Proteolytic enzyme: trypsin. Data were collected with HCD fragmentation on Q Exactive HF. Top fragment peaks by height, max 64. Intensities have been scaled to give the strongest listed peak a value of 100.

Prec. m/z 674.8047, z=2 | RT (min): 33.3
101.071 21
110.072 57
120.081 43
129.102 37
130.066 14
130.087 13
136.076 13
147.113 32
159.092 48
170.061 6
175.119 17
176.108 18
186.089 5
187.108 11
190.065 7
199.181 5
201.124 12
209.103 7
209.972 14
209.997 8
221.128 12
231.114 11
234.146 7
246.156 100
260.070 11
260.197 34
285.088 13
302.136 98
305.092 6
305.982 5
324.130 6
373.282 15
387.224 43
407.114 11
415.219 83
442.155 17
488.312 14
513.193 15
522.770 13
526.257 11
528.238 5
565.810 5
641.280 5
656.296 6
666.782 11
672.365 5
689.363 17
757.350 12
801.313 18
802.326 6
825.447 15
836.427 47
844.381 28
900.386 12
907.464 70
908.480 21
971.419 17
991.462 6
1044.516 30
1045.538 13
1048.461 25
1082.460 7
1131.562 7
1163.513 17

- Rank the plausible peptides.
  (cam)-C(cam)SHAFNTLDAR - highly likely

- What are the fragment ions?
  y1 +R (175.119), y2 +A (246.156), y6 (689.363), y7 +F (836.427), y8 +A (907.464), y9 +H (1044.516), y9 2+ (522.770), y10 +S (1131.562), b2 +(cam)-C(cam)S (305.092), b3 +H (442.155), b4 +A (513.193), b8-NH3 (971.419), a1 (190.065), immonium H (110.072), immonium F (120.081)

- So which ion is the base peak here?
  The peak at m/z 246.156 comes from y2, that is, the last 2 residues (AR), charge 1+.